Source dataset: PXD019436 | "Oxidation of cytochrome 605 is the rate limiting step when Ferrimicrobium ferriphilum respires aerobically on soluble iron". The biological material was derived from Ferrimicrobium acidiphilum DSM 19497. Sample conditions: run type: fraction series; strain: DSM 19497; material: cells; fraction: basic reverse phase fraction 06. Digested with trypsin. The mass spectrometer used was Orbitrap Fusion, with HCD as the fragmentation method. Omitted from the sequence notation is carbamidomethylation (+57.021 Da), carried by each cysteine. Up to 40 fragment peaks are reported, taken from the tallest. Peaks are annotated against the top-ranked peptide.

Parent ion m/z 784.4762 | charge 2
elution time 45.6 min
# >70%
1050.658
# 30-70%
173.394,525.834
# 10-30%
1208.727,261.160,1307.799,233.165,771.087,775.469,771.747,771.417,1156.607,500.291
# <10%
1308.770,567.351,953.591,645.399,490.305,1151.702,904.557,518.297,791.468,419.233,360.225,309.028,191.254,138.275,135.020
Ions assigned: y9 at 953.591; y10 at 1050.658; y10^2 at 525.834; y11 at 1151.702; y12 at 1208.727; y13 at 1307.799; b2 at 261.160; b3 at 360.225; b5 at 518.297; b13 at 1308.770; y11-H2O^2 at 567.351; y13-H2O^2 at 645.399; b5-H2O at 500.291; a2 at 233.165; a5 at 490.305; prec-H2O^2 at 775.469
Candidate: FLVGTPPVLQ[Deamidated]LAALK [more likely than not, 80%]